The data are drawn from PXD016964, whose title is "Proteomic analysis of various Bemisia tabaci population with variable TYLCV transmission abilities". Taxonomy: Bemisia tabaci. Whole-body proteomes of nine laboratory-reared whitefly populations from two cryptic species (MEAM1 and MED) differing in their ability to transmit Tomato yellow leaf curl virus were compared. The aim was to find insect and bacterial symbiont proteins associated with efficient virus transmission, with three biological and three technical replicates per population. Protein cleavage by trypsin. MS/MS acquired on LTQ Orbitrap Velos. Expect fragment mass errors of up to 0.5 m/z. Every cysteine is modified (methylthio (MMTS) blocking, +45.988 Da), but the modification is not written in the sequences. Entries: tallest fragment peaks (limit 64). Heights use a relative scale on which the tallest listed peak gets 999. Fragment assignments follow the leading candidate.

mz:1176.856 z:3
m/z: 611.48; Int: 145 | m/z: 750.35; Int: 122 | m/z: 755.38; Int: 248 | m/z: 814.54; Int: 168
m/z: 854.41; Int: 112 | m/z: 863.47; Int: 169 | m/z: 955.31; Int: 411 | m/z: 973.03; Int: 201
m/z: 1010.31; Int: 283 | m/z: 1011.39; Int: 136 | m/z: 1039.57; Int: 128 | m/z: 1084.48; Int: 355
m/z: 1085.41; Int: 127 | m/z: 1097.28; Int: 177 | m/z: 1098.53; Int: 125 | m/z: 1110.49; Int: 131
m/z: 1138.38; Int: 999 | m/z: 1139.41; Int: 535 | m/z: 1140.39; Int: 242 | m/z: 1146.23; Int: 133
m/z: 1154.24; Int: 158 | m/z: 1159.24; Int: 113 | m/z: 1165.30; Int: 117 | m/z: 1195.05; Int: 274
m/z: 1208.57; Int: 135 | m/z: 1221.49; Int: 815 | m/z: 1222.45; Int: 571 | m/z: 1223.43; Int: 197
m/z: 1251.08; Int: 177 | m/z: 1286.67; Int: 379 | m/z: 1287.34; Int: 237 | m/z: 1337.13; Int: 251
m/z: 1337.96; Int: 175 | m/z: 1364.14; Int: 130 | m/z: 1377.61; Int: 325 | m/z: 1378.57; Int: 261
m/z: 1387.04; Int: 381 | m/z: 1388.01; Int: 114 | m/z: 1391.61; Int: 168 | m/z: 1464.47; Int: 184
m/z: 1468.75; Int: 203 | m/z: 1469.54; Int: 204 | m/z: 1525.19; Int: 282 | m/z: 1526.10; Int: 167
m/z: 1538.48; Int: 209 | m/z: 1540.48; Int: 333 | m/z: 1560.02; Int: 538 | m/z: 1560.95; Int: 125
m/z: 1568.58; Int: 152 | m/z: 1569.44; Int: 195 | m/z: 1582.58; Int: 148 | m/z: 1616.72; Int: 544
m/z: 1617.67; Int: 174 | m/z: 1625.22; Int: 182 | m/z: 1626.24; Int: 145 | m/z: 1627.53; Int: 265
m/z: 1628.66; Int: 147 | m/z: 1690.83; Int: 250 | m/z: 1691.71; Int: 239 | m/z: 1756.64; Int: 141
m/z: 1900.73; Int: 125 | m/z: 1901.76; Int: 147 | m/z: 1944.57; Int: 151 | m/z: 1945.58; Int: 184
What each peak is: 750.35 is b6; 755.38 is y6; 1010.31 is b8; 1011.39 is b8 isotope; 1084.48 is b28^3+; 1097.28 is b19^2+; 1138.38 is b9; 1139.41 is b9 isotope; 1223.43 is y10; 1251.08 is y22-18^2+; 1286.67 is b22^2+; 1337.13 is b23^2+; 1469.54 is b12; 1538.48 is y27^2+; 1569.44 is b27^2+; 1582.58 is b13
Top candidate: FRCPEALFQPSFLGM[Oxidation]EACGIHETTYNSIMK
ID confidence: 0.98
Mods: oxidation on M15; Elemental formula: C154H234N38O45S6; Species: Bemisia tabaci; Measured neutral mass: 3527.546 Da; Stretches of unproven order: F1-C3, P4-A6, L7-F8, P10-F12, G14-G19, H21-E22, Y25-S27, M29-K30